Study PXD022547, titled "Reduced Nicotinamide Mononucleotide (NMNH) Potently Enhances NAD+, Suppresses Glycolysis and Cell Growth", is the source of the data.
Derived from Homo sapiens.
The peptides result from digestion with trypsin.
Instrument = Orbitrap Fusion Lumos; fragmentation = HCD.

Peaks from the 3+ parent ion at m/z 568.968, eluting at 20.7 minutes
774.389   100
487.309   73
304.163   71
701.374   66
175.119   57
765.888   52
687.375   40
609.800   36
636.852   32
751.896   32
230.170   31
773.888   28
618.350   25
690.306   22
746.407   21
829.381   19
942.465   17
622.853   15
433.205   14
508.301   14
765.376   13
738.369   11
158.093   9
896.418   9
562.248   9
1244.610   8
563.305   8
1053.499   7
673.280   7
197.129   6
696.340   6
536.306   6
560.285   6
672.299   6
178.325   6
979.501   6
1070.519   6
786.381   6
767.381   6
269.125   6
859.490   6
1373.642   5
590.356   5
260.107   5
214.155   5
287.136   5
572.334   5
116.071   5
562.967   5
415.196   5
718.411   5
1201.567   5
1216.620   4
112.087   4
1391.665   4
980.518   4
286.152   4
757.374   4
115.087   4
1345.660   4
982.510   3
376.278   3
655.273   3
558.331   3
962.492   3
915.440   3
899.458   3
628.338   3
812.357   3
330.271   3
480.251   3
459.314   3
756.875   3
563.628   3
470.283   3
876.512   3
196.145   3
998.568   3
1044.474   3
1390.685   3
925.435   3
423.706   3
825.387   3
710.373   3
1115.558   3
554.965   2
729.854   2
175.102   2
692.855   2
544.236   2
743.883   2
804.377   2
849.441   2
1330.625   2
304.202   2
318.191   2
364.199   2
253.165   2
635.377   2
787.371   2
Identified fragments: y1 = 175.12, y2 = 304.16, y3 = 433.21, y4 = 562.25, y5 = 690.31, y6++ = 423.71, y7++ = 480.25, y9++ = 609.80, b2 = 487.31, b3 = 618.35, b4 = 746.41, b5 = 859.49, b6++ = 508.30, b7++ = 572.33, b8++ = 636.85, b9++ = 701.37, b10++ = 765.89, y1-NH3 = 158.09, y2-H2O = 286.15, y2-NH3 = 287.14, y3-H2O = 415.20, y4-H2O = 544.24, y5-H2O = 672.30, y5-NH3 = 673.28, y6-NH3 = 829.38, y7-NH3 = 942.47, y8-NH3 = 1070.52, y9-NH3 = 1201.57, b2-NH3 = 470.28, b6-NH3 = 998.57, b8-NH3++ = 628.34, b9-NH3++ = 692.86, b10-NH3++ = 757.37, a1 = 330.27, a2 = 459.31, a3 = 590.36, a4 = 718.41, precursor-H2O+++ = 562.97, int(MQ) = 260.11, imm. R-NH3 = 112.09, intact tag = 230.17, precursor-H2O+++ 13C = 563.31
Peptide call: [+229.1629]-KEMQLRQEEER
Confidence in the match: probable, 95%
Elemental formula: C67[13C]4H122N21[15N]O24S | Theoretical neutral mass: 1703.8828 Da | Intensity explained: 61% | From protein: Splicing factor, proline- and glutamine-rich (SFPQ, P23246) | Position in protein: 561-571 | Neutral mass: 1703.882 Da